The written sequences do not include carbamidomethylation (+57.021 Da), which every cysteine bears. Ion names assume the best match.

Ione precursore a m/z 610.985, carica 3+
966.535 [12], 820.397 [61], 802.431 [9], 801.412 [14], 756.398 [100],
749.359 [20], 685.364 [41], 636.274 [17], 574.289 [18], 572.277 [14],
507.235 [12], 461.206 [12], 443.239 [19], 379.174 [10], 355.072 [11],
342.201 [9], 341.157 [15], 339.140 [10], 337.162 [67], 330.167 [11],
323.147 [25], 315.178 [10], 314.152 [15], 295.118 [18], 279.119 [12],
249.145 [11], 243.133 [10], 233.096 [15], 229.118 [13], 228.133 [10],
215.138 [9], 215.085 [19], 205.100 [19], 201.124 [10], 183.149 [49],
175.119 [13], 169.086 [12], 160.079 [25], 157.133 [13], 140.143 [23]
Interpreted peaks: y_1 +R at 175.119 | y_3 +GM[Oxidation] at 379.174 | y_4 +Q at 507.235 | y_5 +E at 636.274 | y_6 +I at 749.359 | y_7 +A at 820.397 | b_2 +MT at 233.096 | b_4 +VE at 461.206 | b_5 +L at 574.289 | b_7 +IN at 801.412 | y_3-CH4SO at 315.178 | y_5-CH4SO at 572.277 | y_6-CH4SO at 685.364 | y_7-CH4SO at 756.398 | y_9-CH4SO at 966.535 | b_2-H2O at 215.085 | b_3-H2O at 314.152 | a_2 at 205.100 | internal TVE at 330.167 | internal VEL at 342.201
Candidate peptides:
1) MTVELINPIAIEQGM[Oxidation]R, 0.99
Elemental formula: C78H135N21O25S2
Theoretical neutral mass: 1829.9379 Da
Matched intensity: 54%
Bonds covered: 10 of 15
Protein match: Elongation factor Tu (tuf, P33171)
Location: 374-389
Taxon: Synechococcus elongatus

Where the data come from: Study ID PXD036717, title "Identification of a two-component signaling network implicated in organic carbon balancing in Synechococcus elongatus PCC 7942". Taxonomy: Synechococcus elongatus PCC 7942 = FACHB-805. APEX2 proximity labeling with biotin phenol and H2O2, streptavidin enrichment, SDS-PAGE, in-gel trypsin digestion; nanoLC C18 with Easy-nLC 1000, Q Exactive, top-15 DDA with HCD. The protease used was trypsin. Tandem mass spectra were obtained on Q Exactive. Fragment peaks have been charge-reduced to 1+ wherever their charge could be determined.